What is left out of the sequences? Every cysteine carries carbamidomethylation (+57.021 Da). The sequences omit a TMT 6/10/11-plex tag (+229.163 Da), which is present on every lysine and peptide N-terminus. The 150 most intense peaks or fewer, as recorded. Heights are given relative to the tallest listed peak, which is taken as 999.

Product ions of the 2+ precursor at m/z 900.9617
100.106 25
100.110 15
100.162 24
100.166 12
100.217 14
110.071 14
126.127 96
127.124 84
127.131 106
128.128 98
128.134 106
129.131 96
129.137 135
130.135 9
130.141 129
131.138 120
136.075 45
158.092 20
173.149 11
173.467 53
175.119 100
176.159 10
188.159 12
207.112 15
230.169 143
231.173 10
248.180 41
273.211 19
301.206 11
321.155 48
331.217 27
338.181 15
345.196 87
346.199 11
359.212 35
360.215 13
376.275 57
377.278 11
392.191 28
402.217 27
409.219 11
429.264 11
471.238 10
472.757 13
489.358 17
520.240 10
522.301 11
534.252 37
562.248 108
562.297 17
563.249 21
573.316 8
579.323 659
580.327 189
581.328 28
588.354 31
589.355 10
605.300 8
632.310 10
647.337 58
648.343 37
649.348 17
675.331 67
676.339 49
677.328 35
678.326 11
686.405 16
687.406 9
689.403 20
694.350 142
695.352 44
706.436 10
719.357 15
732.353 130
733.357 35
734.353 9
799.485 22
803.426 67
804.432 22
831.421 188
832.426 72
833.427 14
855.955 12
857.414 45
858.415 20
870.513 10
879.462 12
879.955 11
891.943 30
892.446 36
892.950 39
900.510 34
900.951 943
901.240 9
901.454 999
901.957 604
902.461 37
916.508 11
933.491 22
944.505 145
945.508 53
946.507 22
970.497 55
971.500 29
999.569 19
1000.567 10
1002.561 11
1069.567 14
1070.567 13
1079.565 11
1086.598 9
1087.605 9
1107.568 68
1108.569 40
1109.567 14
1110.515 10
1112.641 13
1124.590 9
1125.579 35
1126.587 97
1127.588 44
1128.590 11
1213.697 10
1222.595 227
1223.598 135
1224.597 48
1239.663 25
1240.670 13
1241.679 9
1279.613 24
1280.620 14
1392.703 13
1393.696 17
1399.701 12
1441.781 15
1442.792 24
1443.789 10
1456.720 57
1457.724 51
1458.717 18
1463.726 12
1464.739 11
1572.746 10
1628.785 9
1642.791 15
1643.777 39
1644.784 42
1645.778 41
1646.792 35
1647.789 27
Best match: DGCIGVLYN(deam)GLAYR
How sure: very strong, 99%
Mods: deamidation on N9
Elemental formula: C77[13C]4H126N19[15N]O24S
Monoisotopic mass: 1799.9079 Da
Precursor mass error: +0.5 ppm
Bond coverage: 13 of 13
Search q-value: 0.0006
Protein's organism: Chaetomium thermophilum
Marked peaks:
- reporter ion, 126.127
- reporter ion, 127.124
- reporter ion, 127.131
- reporter ion, 128.128
- reporter ion, 128.134
- reporter ion, 129.131
- reporter ion, 129.137
- reporter ion, 130.135
- reporter ion, 130.141
- reporter ion, 131.138
- imm Y, 136.075
- y1-NH3, 158.092
- y1, 175.119
- intact tag, 230.169
- intact tag iso1, 231.173
- y2-NH3, 321.155
- y2, 338.181
- b1, 345.196
- b1 iso1, 346.199
- y3-NH3, 392.191
- b2, 402.217
- y3, 409.219
- y4, 522.301
- a3, 534.252
- b3, 562.248
- y5-NH3, 562.297
- b3 iso1, 563.249
- y5, 579.323
- y5 iso1, 580.327
- y5 iso2, 581.328
- a4, 647.337
- a4 iso1, 648.343
- a4 iso2, 649.348
- b4, 675.331
- b4 iso1, 676.339
- y6-NH3, 677.328
- y6-NH3 iso1, 678.326
- y6, 694.350
- y6 iso1, 695.352
- b5, 732.353
- b5 iso1, 733.357
- a6, 803.426
- a6 iso1, 804.432
- b6, 831.421
- b6 iso1, 832.426
- b6 iso2, 833.427
- y7, 857.414
- y7 iso1, 858.415
- precursor-NH3^2, 892.446
- precursor-NH3^2 iso1, 892.950
- a7, 916.508
- b7, 944.505
- b7 iso1, 945.508
- b7 iso2, 946.507
- y8, 970.497
- y8 iso1, 971.500
- y9, 1069.567
- y9 iso1, 1070.567
- b8, 1107.568
- b8 iso1, 1108.569
- b8 iso2, 1109.567
- y10, 1126.587
- y10 iso1, 1127.588
- y10 iso2, 1128.590
- b9, 1222.595
- b9 iso1, 1223.598
- b9 iso2, 1224.597
- y11, 1239.663
- y11 iso1, 1240.670
- y11 iso2, 1241.679
- b10, 1279.613
- b10 iso1, 1280.620
- b11, 1392.703
- b11 iso1, 1393.696
- y12, 1399.701
- y13, 1456.720
- y13 iso1, 1457.724
- y13 iso2, 1458.717
- b12, 1463.726
- b12 iso1, 1464.739

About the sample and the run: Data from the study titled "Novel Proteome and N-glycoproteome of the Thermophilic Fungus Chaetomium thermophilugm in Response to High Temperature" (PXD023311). Species of origin: Thermochaetoides thermophila. Conditions of this sample: strain: CGMCC 3.17990; material: mycelium; medium: CCM medium; time: 3 days growth; temperature: 30, 50 and 55 °C mixed in one TMT set; fraction: 1. Digested with trypsin. Instrument: Q Exactive Plus (fragmentation by HCD).